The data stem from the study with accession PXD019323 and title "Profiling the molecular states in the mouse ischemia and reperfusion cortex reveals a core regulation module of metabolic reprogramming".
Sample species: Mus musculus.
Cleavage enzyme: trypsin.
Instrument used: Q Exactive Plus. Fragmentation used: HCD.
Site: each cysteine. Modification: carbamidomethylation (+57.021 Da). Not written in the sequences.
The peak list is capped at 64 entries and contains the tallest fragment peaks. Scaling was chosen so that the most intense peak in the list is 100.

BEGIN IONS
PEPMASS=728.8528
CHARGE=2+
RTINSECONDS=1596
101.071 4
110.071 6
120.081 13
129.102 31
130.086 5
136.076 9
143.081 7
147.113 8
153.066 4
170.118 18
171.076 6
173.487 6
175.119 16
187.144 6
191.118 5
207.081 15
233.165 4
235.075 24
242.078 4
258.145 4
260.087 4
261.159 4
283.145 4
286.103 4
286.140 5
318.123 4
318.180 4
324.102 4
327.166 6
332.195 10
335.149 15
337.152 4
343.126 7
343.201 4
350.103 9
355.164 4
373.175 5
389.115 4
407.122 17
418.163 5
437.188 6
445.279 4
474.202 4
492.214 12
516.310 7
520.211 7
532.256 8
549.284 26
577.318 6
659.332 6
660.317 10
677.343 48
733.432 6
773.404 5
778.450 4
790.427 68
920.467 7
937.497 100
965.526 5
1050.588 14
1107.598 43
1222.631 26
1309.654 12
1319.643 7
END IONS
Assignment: M(ox)SDGLFLQK(hib)CR, strong, 90%
Mods: oxidation on M1 and hydroxyisobutyrylation on K9
Molecular formula: C61H101N17O20S2
Calculated mass: 1455.6850 Da
Bonds covered: 10 of 10
Protein match: Isocitrate dehydrogenase [NAD] subunit alpha, mitochondrial (Idh3a, Q9D6R2)
Protein positions: 206-216
Neutral mass: 1455.691 Da
Marked peaks: Imm-Q = 101.07 | Imm-F = 120.08 | b2-CH4SO = 171.08 | y1 = 175.12 | a2 = 207.08 | int. LF-CO = 233.17 | b2 = 235.08 | int. SDG-H2O = 242.08 | int. SDG = 260.09 | int. LF = 261.16 | b3-CH4SO = 286.10 | int. DGL = 286.14 | y2-NH3 = 318.12 | int. GLF = 318.18 | y2 = 335.15 | b4-CH4SO = 343.13 | int. QK(hib) = 343.20 | b3 = 350.10 | int. SDGL = 373.18 | b4-H2O = 389.12 | b4 = 407.12 | a5 = 492.21 | b5 = 520.21 | y3-NH3 = 532.26 | y3 = 549.28 | y4-H2O = 659.33 | y4-NH3 = 660.32 | y4 = 677.34 | y5-NH3 = 773.40 | y5 = 790.43 | y6-NH3 = 920.47 | y6 = 937.50 | y7 = 1050.59 | y8 = 1107.60 | y9 = 1222.63 | y10 = 1309.65